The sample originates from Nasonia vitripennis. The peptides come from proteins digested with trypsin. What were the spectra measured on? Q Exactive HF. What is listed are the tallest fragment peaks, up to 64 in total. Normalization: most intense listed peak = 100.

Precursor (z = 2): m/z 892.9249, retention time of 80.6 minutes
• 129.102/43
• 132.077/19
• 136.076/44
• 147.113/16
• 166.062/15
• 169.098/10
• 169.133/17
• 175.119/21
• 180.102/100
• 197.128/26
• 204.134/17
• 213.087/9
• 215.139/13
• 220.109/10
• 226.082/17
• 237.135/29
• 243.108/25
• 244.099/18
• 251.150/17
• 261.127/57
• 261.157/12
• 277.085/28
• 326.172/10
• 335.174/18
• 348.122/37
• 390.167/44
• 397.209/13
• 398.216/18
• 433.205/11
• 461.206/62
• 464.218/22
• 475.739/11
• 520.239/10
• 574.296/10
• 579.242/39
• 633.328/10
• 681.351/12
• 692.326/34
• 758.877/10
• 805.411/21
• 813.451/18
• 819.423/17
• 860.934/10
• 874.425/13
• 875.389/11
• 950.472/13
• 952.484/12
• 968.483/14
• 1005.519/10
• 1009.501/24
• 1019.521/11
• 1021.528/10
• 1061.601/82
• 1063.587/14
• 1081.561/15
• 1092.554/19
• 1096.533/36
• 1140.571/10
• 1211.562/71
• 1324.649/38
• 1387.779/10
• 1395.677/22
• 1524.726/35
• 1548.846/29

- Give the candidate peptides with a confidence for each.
  IM[Oxidation]EAIDSGFIIDEMGK, probability 0.99

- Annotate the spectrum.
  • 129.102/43 y1-H2O
• 132.077/19 ?
• 136.076/44 ?
• 147.113/16 y1
• 166.062/15 ?
• 169.098/10 ?
• 169.133/17 ?
• 175.119/21 ?
• 180.102/100 ?
• 197.128/26 b2-CH4SO
• 204.134/17 y2
• 213.087/9 ?
• 215.139/13 ?
• 220.109/10 ?
• 226.082/17 ?
• 237.135/29 ?
• 243.108/25 ?
• 244.099/18 ?
• 251.150/17 ?
• 261.127/57 b2
• 261.157/12 ?
• 277.085/28 ?
• 326.172/10 b3-CH4SO
• 335.174/18 y3
• 348.122/37 M[Oxidation]EA internal
• 390.167/44 b3
• 397.209/13 b4-CH4SO
• 398.216/18 ?
• 433.205/11 ?
• 461.206/62 b4
• 464.218/22 y4
• 475.739/11 ?
• 520.239/10 ?
• 574.296/10 b5
• 579.242/39 y5
• 633.328/10 ?
• 681.351/12 ?
• 692.326/34 y6
• 758.877/10 ?
• 805.411/21 y7
• 813.451/18 ?
• 819.423/17 ?
• 860.934/10 ?
• 874.425/13 ?
• 875.389/11 ?
• 950.472/13 ?
• 952.484/12 y8
• 968.483/14 ?
• 1005.519/10 ?
• 1009.501/24 y9
• 1019.521/11 ?
• 1021.528/10 ?
• 1061.601/82 ?
• 1063.587/14 ?
• 1081.561/15 ?
• 1092.554/19 ?
• 1096.533/36 y10
• 1140.571/10 ?
• 1211.562/71 y11
• 1324.649/38 y12
• 1387.779/10 ?
• 1395.677/22 y13
• 1524.726/35 y14
• 1548.846/29 ?

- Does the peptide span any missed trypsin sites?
  It has none.

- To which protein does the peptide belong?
  Uncharacterized protein (A0A7M7TCF4), residues 354 to 369.

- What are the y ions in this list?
  y1, y2, y3, y4, y5, y6, y7, y8, y9, y10, y11, y12, y13 and y14.